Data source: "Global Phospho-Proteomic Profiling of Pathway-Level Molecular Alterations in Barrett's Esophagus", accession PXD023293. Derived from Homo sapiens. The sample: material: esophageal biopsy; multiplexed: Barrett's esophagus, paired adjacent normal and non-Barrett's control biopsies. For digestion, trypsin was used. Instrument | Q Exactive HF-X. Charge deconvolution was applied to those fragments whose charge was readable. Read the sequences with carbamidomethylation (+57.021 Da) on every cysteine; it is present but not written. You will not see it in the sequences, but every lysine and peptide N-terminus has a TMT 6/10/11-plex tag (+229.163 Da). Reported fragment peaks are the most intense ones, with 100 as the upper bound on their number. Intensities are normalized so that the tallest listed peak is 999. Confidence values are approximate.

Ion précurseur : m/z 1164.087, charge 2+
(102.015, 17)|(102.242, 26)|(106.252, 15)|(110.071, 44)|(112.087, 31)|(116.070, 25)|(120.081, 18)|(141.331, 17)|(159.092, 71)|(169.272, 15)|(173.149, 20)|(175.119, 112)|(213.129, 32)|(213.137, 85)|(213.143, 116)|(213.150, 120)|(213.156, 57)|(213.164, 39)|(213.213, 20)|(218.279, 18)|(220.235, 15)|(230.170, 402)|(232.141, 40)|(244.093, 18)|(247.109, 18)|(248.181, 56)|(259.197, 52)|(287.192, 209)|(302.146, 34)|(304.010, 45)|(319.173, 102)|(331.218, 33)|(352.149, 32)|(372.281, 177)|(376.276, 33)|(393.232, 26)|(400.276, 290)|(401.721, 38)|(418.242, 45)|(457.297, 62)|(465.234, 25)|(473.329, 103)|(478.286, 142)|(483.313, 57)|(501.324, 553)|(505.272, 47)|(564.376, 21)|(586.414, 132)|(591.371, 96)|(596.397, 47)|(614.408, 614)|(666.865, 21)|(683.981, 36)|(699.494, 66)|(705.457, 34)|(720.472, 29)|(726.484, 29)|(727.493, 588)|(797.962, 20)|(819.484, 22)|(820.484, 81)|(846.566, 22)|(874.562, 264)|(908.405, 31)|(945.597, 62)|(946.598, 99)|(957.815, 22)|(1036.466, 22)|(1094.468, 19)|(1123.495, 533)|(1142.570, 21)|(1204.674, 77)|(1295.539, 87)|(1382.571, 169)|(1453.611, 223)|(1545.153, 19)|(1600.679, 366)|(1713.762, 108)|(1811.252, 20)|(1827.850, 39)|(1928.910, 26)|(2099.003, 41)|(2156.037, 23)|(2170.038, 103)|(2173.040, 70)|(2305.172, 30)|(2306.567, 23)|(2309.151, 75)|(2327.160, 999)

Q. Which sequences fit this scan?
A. GLTLLFASGDSGAGCWSVSGR
Assignment confidence: 99%

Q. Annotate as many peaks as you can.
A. 112.087 (R-NH3 immonium); 120.081 (F immonium); 159.092 (W immonium); 175.119 (y(1)); 230.170 (whole tag); 232.141 (y(2)); 259.197 (a(1)); 287.192 (b(1)); 302.146 (y(3)-NH3); 319.173 (y(3)); 372.281 (a(2)); 400.276 (b(2)); 418.242 (y(4)); 473.329 (a(3)); 483.313 (b(3)-H2O); 501.324 (b(3)); 505.272 (y(5)); 586.414 (a(4)); 596.397 (b(4)-H2O); 614.408 (b(4)); 699.494 (a(5)); 727.493 (b(5)); 846.566 (a(6)); 874.562 (b(6)); 908.405 (y(8)); 945.597 (b(7)); 1036.466 (y(10)); 1123.495 (y(11)); 1204.674 (b(10)); 1295.539 (y(13)); 1382.571 (y(14)); 1453.611 (y(15)); 1600.679 (y(16)); 1713.762 (y(17)); 2327.160 (precursor)